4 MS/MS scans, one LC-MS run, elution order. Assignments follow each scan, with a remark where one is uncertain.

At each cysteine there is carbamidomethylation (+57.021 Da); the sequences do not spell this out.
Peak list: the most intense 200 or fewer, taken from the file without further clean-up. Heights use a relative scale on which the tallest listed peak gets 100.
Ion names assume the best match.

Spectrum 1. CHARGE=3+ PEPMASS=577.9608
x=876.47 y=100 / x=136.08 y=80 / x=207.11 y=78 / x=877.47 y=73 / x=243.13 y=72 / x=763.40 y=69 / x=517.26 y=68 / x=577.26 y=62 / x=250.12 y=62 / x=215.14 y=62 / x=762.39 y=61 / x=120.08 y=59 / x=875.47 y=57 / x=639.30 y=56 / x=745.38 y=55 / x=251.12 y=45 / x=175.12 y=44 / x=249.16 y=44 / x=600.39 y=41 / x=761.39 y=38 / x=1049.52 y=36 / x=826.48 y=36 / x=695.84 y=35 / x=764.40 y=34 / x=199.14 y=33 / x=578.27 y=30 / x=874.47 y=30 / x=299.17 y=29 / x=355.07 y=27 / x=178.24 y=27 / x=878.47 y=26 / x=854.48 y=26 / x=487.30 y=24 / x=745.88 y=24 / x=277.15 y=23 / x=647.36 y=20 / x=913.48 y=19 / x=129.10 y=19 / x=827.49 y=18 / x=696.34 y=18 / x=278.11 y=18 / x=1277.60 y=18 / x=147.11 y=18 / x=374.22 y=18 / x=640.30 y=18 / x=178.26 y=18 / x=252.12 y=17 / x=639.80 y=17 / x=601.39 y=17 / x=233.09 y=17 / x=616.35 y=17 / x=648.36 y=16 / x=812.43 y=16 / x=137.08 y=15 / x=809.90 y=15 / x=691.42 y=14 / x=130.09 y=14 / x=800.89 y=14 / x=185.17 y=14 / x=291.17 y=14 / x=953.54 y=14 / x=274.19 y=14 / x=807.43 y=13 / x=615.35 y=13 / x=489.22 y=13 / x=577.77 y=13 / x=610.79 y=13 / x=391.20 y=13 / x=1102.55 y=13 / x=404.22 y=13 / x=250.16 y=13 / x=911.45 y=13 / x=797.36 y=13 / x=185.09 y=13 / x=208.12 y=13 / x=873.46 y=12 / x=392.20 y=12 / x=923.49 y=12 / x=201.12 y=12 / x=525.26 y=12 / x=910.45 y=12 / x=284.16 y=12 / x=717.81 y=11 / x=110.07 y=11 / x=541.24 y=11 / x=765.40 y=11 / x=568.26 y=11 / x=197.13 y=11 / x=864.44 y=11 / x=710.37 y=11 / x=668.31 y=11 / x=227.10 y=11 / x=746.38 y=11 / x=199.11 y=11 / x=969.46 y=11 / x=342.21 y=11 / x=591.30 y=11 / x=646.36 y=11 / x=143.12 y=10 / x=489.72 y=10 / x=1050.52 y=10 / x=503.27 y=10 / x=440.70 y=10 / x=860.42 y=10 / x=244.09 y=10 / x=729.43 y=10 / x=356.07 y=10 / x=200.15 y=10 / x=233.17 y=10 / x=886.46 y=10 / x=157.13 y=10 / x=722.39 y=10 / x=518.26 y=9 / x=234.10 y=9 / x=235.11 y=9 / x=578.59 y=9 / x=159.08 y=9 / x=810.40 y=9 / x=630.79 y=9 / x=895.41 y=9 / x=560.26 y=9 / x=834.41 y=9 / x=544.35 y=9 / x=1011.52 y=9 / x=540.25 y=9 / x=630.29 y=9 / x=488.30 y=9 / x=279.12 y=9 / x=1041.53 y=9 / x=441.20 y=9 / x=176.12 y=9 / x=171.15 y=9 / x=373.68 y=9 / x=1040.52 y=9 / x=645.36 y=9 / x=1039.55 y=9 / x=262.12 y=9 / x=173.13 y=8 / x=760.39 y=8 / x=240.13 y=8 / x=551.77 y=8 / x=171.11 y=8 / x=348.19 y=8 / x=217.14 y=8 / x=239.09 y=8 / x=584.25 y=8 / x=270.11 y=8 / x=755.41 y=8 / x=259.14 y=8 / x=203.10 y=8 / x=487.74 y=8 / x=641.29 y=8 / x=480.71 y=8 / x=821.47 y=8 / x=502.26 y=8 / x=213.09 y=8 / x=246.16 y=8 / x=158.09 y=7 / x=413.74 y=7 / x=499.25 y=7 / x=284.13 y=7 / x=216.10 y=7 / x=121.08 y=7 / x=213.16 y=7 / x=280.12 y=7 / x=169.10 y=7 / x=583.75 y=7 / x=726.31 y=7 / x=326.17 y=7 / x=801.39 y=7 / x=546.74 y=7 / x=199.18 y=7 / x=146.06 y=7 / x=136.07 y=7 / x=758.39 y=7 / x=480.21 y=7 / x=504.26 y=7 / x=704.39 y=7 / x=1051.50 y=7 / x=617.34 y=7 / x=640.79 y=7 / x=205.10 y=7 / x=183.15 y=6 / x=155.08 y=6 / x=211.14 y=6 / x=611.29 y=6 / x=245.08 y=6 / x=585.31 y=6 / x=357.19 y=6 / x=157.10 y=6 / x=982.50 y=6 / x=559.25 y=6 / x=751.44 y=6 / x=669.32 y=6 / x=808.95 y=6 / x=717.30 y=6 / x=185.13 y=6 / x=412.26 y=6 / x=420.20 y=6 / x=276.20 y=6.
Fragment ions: y1 at 147.11, y3 at 291.17, y4 at 420.20, y5 at 517.26, y5(2+) at 259.14, y8 at 895.41, y11(2+) at 610.79, y12 at 1277.60, y12(2+) at 639.30, y13(2+) at 695.84, y14(2+) at 745.38, y15(2+) at 809.90, b2 at 243.13, b3 at 342.21, b10 at 1102.55, y1-H2O at 129.10, y1-NH3 at 130.09, y5-H2O at 499.25, y12-NH3(2+) at 630.79, y15-H2O(2+) at 800.89, a2 at 215.14, int. GPD at 270.11, int. PEG at 284.13, int. PDI at 326.17, y5+i at 518.26, y11(2+)+i at 611.29, y12(2+)+i at 639.80, y13(2+)+i at 696.34, y14(2+)+i at 745.88, y14(2+)+2i at 746.38, y15-H2O(2+)+i at 801.39, y15(2+)+i at 810.40
Possible peptides:
1) IEVIGPDIDQIPEGSK with a sodium ion in place of a proton (+21.982 Da); the site is not settled (0.90)

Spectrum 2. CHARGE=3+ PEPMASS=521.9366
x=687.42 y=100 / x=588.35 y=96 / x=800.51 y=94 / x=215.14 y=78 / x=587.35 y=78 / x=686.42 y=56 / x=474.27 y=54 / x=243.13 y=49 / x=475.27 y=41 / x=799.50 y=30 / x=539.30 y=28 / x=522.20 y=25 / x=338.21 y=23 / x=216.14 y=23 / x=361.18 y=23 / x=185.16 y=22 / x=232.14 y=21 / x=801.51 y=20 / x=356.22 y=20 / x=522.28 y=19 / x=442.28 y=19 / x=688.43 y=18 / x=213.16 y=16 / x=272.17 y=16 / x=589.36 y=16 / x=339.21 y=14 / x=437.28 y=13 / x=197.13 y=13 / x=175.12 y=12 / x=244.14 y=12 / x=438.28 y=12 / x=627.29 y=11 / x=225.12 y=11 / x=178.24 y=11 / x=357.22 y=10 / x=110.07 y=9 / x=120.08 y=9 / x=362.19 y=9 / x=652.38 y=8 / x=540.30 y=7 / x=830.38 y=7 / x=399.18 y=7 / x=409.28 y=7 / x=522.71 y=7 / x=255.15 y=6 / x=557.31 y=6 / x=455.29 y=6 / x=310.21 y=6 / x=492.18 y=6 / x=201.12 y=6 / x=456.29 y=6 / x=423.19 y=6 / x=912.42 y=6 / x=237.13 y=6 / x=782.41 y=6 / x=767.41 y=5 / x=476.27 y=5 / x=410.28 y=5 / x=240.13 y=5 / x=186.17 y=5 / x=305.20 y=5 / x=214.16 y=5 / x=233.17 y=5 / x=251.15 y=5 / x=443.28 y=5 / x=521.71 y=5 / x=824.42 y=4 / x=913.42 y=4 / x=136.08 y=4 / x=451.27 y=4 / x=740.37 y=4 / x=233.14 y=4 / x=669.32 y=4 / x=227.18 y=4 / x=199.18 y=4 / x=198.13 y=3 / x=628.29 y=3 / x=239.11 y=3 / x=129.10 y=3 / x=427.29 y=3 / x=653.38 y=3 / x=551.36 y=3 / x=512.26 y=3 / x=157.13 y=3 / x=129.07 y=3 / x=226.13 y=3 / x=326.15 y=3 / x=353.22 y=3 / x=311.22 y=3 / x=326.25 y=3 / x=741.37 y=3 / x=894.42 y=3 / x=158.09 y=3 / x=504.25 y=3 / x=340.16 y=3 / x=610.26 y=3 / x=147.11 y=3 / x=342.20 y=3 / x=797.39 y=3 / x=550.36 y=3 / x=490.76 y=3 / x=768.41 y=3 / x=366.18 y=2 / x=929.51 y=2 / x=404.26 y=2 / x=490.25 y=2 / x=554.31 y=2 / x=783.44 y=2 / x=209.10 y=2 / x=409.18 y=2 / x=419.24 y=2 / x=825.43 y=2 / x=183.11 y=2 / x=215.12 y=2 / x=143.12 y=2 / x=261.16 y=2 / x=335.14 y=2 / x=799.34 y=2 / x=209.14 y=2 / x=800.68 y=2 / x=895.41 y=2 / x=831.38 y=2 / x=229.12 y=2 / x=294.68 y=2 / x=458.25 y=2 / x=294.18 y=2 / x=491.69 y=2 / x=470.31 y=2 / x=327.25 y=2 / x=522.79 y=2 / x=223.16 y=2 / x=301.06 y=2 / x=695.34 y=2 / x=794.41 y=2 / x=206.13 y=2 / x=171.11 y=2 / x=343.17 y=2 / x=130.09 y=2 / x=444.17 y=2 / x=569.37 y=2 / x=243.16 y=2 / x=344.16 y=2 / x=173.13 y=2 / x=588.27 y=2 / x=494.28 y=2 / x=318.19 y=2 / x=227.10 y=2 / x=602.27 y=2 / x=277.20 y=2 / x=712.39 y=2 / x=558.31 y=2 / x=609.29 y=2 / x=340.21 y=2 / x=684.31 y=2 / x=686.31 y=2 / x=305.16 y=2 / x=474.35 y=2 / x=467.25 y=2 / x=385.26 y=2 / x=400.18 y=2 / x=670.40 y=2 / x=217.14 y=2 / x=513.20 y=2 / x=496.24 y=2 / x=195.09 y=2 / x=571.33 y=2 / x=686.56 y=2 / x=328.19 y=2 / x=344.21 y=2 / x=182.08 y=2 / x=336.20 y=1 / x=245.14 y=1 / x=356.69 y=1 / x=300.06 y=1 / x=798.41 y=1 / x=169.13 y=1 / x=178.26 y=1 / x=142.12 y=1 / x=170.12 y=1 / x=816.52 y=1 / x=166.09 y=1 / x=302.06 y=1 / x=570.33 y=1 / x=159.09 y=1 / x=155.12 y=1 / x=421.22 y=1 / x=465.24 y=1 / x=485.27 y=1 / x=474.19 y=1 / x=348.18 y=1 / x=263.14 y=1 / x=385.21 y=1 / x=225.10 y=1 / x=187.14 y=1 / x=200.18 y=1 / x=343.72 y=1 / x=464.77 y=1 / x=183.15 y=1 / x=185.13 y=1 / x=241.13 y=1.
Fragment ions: y1 at 175.12, y2 at 272.17, y3 at 385.26, y4 at 442.28, y5 at 539.30, y6 at 652.38, y7 at 767.41, y8 at 824.42, b3 at 399.18, b4 at 512.26, b5 at 627.29, b6 at 740.37, b7 at 797.39, b8 at 912.42, b13(2+) at 695.34, y1-NH3 at 158.09, y2-NH3 at 255.15, b5-NH3 at 610.26, b8-H2O at 894.42, b9-H2O(2+) at 504.25, immonium H at 110.07, immonium F at 120.08, b3+i at 400.18, y4+i at 443.28, y5+i at 540.30, b5+i at 628.29, b6+i at 741.37, y7+i at 768.41, y8+i at 825.43, b8-H2O+i at 895.41, b8+i at 913.42
Possible peptides:
1) FNHLDLGDID[Dehydrated]GIPR (0.35)

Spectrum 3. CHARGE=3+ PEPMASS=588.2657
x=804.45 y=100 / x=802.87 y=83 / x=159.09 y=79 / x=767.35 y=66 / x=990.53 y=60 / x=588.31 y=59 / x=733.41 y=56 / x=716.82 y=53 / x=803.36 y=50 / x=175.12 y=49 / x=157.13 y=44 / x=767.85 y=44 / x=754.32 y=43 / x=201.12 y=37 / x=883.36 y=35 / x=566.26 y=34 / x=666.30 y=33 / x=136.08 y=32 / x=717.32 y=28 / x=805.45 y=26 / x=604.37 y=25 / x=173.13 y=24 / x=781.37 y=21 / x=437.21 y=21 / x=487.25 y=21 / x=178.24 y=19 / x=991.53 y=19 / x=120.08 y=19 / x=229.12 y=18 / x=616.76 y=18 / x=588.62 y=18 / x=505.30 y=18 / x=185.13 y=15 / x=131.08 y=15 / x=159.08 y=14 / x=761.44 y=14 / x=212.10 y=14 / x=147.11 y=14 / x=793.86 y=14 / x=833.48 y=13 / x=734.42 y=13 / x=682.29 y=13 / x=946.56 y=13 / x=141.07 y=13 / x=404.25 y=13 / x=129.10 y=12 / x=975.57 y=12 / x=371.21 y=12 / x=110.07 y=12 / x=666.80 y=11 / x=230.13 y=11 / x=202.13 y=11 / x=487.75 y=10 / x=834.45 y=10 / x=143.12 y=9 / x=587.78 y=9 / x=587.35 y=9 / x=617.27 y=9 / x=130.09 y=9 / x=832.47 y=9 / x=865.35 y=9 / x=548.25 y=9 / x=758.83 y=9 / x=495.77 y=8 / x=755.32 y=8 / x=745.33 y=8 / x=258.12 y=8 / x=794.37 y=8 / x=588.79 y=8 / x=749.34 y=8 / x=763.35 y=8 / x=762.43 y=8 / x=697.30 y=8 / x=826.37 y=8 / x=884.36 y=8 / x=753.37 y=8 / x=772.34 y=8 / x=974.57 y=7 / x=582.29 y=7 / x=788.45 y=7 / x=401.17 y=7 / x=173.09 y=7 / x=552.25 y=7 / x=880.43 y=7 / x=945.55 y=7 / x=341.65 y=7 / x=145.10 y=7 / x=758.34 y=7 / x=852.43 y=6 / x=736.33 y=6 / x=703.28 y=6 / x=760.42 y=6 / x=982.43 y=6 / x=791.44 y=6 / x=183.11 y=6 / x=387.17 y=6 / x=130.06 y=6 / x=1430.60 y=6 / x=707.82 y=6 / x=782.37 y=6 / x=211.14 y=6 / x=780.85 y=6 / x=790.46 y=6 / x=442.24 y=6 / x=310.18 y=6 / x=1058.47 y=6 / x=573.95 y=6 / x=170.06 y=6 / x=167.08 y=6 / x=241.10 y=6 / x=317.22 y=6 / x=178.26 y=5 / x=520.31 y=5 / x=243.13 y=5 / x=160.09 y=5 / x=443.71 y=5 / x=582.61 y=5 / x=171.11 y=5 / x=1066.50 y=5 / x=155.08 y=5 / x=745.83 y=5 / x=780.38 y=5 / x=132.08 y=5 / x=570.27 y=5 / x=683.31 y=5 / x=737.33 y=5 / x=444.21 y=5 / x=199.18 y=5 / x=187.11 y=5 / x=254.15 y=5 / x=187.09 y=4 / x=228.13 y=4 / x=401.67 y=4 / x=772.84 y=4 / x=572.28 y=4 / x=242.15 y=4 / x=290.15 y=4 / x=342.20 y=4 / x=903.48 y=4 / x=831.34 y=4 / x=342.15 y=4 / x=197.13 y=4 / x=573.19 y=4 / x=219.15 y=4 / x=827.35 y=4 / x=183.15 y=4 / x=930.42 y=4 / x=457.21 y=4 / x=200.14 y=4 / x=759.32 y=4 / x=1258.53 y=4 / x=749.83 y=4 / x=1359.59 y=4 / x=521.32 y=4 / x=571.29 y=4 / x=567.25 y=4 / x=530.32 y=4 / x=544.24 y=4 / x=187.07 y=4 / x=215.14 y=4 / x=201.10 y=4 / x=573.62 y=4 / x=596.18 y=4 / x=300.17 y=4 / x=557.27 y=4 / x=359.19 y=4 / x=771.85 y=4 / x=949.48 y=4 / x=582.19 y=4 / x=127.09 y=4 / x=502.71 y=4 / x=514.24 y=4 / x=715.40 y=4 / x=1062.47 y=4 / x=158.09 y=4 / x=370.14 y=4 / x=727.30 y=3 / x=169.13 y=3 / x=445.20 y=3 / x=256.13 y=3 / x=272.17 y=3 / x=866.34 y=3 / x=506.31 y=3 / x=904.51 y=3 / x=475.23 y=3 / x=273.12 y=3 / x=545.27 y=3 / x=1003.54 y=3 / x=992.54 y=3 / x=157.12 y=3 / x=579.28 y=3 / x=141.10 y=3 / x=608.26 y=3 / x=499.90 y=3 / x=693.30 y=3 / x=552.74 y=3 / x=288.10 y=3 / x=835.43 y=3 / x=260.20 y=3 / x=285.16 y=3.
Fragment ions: y1 at 175.12, y2 at 290.15, y3 at 437.21, y4 at 566.26, y5 at 697.30, y6 at 754.32, y7 at 883.36, y8 at 982.43, y10(2+) at 616.76, y11(2+) at 666.30, y12(2+) at 716.82, y13(2+) at 767.35, y14(2+) at 802.87, b2 at 159.08, b8 at 781.37, b9 at 880.43, b11 at 1066.50, y1-NH3 at 158.09, y2-NH3 at 273.12, y4-H2O at 548.25, y7-H2O at 865.35, y7-NH3 at 866.34, y12-H2O(2+) at 707.82, y13-H2O(2+) at 758.34, y13-NH3(2+) at 758.83, y14-H2O(2+) at 793.86, b2-H2O at 141.07, b3-H2O at 212.10, b8-H2O at 763.35, a2 at 131.08, a8 at 753.37, immonium F at 120.08, y10(2+)+i at 617.27, y11(2+)+i at 666.80, y6+i at 755.32, y13(2+)+i at 767.85, b8+i at 782.37, y14-H2O(2+)+i at 794.37, y14(2+)+i at 803.36, y7+i at 884.36
Possible peptides:
1) GTATTVEVVEGMEFDR, carrying a sodium ion in place of a proton (+21.982 Da) at an undetermined site (0.90)

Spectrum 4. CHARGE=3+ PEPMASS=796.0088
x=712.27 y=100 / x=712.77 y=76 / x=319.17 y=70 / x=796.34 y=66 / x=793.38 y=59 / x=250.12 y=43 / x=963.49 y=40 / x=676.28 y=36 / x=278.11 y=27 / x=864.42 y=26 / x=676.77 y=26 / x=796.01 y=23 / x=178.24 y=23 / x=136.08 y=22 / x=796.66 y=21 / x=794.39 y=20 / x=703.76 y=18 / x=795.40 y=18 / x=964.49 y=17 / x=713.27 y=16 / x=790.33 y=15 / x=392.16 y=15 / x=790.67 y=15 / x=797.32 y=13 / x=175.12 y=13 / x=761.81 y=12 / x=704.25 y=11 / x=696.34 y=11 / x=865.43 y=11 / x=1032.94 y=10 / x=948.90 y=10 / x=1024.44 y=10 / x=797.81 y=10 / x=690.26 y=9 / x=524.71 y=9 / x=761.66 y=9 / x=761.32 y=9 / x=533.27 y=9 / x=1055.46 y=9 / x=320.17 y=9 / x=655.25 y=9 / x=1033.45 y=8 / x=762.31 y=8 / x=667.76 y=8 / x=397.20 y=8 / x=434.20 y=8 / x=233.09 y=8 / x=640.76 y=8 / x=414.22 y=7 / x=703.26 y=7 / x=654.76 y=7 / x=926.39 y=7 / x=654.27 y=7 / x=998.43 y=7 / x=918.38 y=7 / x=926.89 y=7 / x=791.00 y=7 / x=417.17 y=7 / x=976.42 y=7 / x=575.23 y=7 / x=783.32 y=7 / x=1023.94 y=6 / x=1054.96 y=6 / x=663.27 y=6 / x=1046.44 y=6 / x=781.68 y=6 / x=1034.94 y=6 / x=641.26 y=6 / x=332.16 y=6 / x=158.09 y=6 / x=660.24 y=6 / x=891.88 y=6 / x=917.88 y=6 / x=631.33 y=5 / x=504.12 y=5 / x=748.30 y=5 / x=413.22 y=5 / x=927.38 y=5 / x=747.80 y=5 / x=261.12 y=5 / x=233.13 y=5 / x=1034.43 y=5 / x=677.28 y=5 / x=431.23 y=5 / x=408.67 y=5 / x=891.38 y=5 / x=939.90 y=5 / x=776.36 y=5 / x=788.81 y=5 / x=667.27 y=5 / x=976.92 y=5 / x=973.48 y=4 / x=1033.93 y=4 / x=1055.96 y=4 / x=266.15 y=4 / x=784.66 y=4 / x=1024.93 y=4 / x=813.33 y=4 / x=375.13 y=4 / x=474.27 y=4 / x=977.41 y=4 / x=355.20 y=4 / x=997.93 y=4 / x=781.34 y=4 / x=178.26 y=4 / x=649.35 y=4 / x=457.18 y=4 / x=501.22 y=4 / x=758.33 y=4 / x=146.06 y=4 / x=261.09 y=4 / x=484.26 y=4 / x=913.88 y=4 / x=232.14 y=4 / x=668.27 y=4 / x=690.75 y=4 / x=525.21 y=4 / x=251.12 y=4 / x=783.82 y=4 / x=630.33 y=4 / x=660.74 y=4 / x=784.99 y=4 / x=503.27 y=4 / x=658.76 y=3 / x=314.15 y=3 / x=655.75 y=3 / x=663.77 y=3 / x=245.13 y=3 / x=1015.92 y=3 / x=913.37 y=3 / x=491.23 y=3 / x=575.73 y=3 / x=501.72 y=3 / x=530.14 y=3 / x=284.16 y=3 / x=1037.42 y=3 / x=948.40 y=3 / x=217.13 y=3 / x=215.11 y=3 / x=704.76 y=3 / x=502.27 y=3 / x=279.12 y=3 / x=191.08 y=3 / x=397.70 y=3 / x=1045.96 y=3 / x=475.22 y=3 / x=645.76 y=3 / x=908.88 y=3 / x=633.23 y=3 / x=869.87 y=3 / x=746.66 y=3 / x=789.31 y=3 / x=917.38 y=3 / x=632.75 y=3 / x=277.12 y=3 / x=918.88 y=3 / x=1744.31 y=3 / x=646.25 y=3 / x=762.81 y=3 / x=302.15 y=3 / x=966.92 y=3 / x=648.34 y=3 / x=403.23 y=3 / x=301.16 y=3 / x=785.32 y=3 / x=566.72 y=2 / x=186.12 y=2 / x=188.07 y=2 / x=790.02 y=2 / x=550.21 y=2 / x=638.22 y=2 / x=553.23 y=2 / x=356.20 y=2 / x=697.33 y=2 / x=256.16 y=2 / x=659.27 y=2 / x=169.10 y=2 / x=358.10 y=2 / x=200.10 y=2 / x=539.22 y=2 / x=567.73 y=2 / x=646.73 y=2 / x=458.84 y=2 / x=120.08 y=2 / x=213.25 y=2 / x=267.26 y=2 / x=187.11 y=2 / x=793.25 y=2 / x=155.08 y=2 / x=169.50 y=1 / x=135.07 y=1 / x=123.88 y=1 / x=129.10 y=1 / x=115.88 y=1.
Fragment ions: y1 at 175.12, y2 at 232.14, y3 at 319.17, y4 at 434.20, y5 at 533.27, y7 at 793.38, y7(2+) at 397.20, y8 at 864.42, y9 at 963.49, y14(2+) at 813.33, y16(2+) at 891.38, y17(2+) at 948.40, y18(2+) at 997.93, y19(2+) at 1054.96, b2 at 278.11, b3 at 392.16, b4 at 491.23, y1-NH3 at 158.09, y2-NH3 at 215.11, y3-H2O at 301.16, y3-NH3 at 302.15, y4-NH3 at 417.17, y7-NH3 at 776.36, y13-NH3(2+) at 747.80, y19-H2O(2+) at 1045.96, y19-NH3(2+) at 1046.44, b2-NH3 at 261.09, b3-NH3 at 375.13, a2 at 250.12, parent-NH3(3+) at 790.33, parent(3+) at 796.01, int. AP at 169.10, int. PY-CO at 233.13, int. PY at 261.12, int. APY at 332.16, int. VAPY at 431.23, int. PYVD at 475.22, immonium Y at 136.08, a2+i at 251.12, b2+i at 279.12, y3+i at 320.17, y7(2+)+i at 397.70, y13-NH3(2+)+i at 748.30, parent-NH3(3+)+i at 790.67, parent-NH3(3+)+2i at 791.00, y7+i at 794.39, y7+2i at 795.40, y8+i at 865.43, y16(2+)+i at 891.88, y9+i at 964.49, y18(2+)+i at 998.43, y19(2+)+i at 1055.46, y19(2+)+2i at 1055.96
Possible peptides:
1) NYNVNGVNYTMDVAPYVDSGR plus a calcium ion in place of two protons (+37.947 Da), site not determined (0.90)

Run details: Sample from Moorella thermoacetica ATCC 39073. Sample conditions: strain: ATCC 39073. Enzymatic digestion was performed using trypsin. Instrument: Orbitrap Fusion Lumos; fragmentation: HCD.